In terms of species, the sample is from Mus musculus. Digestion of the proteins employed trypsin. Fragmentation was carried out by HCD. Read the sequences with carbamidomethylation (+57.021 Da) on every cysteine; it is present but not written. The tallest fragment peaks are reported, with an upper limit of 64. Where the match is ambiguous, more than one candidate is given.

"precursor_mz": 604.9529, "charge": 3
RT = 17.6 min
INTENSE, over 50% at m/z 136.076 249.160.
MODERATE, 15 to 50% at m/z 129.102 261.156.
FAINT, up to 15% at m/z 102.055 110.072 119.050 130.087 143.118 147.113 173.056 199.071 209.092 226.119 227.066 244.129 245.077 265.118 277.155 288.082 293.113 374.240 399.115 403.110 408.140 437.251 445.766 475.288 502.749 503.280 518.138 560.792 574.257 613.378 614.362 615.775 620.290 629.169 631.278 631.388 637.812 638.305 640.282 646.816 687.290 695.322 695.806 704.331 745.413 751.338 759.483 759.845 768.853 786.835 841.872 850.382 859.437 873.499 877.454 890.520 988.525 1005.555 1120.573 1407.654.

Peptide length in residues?
Length: 15 residues.

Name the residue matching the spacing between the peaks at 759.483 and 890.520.
That is a gap of 131.037, so it matches methionine (M) (residue mass 131.040).

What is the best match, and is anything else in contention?
IYEDGDDDMKRTINK (prob. 99%)

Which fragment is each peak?
imm. Y	136.076
a2	249.160
y1-H2O	129.102
y2	261.156
internal-YE-CO	265.118
y11++	646.816
y13++	768.853
b2	277.155
y1	147.113
y13-H2O++	759.845
y14++	850.382
y5	631.388
y12++	704.331
internal-YE	293.113
y7	890.520
y1-NH3	130.087
y9++	560.792
internal-ED-H2O	227.066
y6	759.483
internal-DGD	288.082
y11-NH3++	638.305
y2-NH3	244.129
y8	1005.555
internal-DGDD	403.110
y7++	445.766
y8++	503.280
imm. E	102.055
internal-DG	173.056
y14-NH3++	841.872
y12-H2O++	695.322
y9	1120.573
y7-NH3	873.499
y5-NH3	614.362
y4	475.288
y5-H2O	613.378
y3	374.240
y7-NH3++	437.251
internal-YED	408.140
y11-H2O++	637.812
y8-NH3	988.525
internal-ED	245.077
y12	1407.654

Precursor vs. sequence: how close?
Against the calculated m/z of 604.9526, the error is +0.5 ppm.

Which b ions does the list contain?
b2.

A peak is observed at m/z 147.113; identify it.
The ion at m/z 147.113 is y1, corresponding to the last residue (K), charge 1+.